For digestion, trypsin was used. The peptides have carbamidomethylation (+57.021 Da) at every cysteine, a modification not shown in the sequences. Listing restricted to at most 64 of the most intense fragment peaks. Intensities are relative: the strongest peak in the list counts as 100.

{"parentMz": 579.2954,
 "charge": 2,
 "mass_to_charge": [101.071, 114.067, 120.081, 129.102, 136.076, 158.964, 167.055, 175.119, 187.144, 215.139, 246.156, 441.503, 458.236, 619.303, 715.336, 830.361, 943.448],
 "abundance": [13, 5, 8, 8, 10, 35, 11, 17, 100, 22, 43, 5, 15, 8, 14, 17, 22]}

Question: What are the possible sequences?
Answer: TILDQEPDAR (99%)

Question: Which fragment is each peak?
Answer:
175.119 → y1
246.156 → y2
458.236 → y4
715.336 → y6
830.361 → y7
943.448 → y8
215.139 → b2
187.144 → a2
101.071 → Q immonium

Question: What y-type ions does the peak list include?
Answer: y1, y2, y4, y6, y7 and y8.

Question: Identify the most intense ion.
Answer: m/z 187.144 is due to a2, that is, the first 2 residues (TI), charge 1+, minus CO.

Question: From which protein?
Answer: Meprin A subunit alpha (Mep1a, Q64230), residues 512 to 521.